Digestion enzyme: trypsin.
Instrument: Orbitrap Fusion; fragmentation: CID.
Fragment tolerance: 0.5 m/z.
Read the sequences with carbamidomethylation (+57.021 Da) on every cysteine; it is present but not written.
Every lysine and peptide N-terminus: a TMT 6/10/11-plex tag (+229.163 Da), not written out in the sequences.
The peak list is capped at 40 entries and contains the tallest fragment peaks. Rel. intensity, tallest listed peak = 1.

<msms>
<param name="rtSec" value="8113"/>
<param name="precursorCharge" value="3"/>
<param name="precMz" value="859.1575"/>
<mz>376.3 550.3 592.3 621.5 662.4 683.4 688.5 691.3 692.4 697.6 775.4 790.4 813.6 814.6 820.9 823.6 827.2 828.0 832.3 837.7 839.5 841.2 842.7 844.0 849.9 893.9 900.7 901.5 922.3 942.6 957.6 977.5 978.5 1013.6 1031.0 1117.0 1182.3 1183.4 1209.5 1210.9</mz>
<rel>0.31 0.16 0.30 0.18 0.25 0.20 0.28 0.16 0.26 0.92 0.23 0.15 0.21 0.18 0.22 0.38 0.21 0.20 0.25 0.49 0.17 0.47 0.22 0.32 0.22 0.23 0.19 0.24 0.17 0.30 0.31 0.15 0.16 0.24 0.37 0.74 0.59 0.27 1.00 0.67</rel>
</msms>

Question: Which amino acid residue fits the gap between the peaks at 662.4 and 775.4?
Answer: A residue mass of 113.1, that of leucine or isoleucine (L/I), matches the observed gap of 113.0.

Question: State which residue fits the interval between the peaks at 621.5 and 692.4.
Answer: A difference of 70.9 is observed; it matches alanine (A), residue mass 71.0.

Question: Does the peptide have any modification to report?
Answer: No, none.

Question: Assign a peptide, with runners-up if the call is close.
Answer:
#1 ITAFLSSSKPYTEAASSK | firm

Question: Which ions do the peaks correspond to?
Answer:
376.3 → y1
550.3 → y3
621.5 → y4
662.4 → b4
688.5 → b9-18^2
692.4 → y5
697.6 → b9^2
775.4 → b5
922.3 → y7
942.6 → b13^2
957.6 → y14^2
978.5 → b14^2
1013.6 → b15^2
1031.0 → y15^2
1117.0 → y17^2

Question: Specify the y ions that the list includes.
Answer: y1, y3, y4, y5, y7, y14, y15 and y17.

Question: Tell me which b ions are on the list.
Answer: b4, b5, b9, b13, b14 and b15.

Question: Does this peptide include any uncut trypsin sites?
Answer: Missed cleavages: none.

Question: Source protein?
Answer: Unhealthy ribosome biogenesis protein 2 homolog (URB2, Q14146), residues 1026 to 1043.